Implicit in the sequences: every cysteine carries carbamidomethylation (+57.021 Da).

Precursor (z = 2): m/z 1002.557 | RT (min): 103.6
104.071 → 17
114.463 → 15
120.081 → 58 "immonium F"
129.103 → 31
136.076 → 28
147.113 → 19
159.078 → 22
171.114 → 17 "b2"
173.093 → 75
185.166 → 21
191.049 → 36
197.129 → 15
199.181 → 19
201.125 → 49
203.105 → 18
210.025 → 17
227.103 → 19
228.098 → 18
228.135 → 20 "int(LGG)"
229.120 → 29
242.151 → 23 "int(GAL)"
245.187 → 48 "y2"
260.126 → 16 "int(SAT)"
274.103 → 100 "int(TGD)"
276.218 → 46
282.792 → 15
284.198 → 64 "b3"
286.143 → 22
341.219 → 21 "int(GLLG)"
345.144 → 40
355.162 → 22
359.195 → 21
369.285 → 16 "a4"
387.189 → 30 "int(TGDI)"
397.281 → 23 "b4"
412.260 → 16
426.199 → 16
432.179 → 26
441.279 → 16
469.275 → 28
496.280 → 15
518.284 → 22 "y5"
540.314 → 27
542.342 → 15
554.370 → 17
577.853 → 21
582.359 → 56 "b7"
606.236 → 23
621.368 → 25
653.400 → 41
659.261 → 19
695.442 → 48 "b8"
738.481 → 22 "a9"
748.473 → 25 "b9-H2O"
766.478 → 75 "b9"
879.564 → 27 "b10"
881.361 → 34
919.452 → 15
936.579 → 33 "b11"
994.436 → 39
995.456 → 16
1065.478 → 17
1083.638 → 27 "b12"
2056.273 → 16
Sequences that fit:
1. LGLLGGALALGFASSSATGDIL (99%)
Mods: none
Elemental formula: C90H150N22O29
Theoretical neutral mass: 2003.0939 Da
Matched intensity: 42%
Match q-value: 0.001
Source protein: Photosystem I reaction center subunit VI, chloroplastic (AXG93_1838s1400, A0A176WF41)
Protein's organism: Marchantia polymorpha
Measured neutral mass: 2003.099 Da
Stretches of unproven order: L1-G2, G5-A7, A13-A17, T18-D20

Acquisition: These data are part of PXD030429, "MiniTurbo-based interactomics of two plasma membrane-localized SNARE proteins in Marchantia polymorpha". The sample was prepared from Marchantia polymorpha. The digesting enzyme was trypsin. MS instrument: Q Exactive | fragmentation: HCD.